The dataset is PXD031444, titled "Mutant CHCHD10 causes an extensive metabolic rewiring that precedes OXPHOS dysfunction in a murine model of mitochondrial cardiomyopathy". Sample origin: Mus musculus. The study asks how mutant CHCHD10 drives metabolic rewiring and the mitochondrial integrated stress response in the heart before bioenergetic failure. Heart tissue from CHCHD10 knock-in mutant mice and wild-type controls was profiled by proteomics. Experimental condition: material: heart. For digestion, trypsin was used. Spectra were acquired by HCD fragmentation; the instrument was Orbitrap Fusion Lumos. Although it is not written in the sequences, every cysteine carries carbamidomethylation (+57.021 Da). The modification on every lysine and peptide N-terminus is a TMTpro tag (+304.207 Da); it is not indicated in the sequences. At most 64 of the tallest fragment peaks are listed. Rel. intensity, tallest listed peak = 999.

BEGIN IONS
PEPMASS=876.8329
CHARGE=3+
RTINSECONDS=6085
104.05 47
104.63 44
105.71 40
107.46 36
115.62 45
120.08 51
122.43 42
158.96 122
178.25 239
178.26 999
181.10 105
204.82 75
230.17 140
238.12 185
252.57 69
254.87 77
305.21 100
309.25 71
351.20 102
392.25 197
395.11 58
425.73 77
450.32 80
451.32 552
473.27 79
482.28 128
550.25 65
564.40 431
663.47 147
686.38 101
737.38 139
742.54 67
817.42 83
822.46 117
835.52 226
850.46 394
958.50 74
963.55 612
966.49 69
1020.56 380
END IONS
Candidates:
#1 SSNSGLLGPTLYAEVGDVIK [0.90]
Modified residues: only the fixed ones; Theoretical neutral mass: 2627.4667 Da; Precursor mass error: +3.9 ppm; Intensity explained: 49%; Cleavages seen: 9 of 19; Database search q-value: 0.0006; Species: Mus musculus; Precursor neutral mass: 2627.477 Da; Order not shown by the fragments: S2-G5, P9-V15, G16-D17
Interpreted peaks: 305.21 [whole tag], 392.25 [b1], 451.32 [y1], 564.40 [y2], 663.47 [y3], 737.38 [b5], 822.46 [a6], 835.52 [y5], 850.46 [b6], 963.55 [b7], 1020.56 [b8]